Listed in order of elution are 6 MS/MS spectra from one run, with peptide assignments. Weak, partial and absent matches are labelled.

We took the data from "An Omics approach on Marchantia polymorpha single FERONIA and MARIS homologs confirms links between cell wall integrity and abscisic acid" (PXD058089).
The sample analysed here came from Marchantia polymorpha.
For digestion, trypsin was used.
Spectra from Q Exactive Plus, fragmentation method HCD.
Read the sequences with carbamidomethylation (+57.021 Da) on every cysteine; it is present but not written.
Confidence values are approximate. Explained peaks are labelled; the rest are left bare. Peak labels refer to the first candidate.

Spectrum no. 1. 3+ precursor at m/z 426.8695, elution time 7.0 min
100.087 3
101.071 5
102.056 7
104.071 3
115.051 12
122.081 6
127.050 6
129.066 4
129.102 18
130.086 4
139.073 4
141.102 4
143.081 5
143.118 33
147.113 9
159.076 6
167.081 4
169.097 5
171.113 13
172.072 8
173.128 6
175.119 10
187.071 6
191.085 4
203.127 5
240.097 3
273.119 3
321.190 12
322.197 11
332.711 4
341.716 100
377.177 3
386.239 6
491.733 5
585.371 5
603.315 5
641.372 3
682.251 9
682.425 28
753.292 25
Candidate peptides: none found

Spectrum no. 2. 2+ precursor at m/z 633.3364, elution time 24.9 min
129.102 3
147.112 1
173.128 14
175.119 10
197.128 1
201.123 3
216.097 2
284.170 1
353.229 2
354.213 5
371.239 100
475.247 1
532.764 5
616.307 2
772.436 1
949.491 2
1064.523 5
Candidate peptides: no confident match

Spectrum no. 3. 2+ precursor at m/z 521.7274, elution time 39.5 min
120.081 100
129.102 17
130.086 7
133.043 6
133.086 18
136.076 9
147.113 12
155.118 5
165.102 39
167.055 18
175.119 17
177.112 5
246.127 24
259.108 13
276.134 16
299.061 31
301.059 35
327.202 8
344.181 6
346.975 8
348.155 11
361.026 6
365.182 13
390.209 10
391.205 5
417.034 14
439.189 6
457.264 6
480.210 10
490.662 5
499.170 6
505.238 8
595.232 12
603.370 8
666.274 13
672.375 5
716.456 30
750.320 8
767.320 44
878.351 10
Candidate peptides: no confident match

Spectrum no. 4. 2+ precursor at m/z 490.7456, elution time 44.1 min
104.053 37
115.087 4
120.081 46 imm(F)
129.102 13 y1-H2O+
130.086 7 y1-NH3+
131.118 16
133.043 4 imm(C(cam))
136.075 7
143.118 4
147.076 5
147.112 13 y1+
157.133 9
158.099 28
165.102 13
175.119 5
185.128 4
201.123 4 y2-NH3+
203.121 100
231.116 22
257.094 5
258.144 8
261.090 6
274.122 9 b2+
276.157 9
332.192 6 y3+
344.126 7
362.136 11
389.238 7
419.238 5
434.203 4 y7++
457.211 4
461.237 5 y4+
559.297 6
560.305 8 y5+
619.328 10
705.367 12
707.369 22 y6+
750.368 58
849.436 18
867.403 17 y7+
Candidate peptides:
- ICFVENAK (high)
Molecular formula: C43H69N11O13S

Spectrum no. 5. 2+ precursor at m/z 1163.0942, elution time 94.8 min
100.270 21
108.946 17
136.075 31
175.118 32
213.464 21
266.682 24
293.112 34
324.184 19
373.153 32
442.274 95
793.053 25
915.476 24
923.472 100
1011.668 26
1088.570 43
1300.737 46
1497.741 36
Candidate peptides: unknown

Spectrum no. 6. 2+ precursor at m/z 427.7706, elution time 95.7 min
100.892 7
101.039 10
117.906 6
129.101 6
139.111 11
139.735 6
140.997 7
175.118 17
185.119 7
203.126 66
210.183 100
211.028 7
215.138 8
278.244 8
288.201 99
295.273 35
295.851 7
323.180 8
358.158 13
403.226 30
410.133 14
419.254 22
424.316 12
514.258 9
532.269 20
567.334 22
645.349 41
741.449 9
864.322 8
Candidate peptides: no reliable match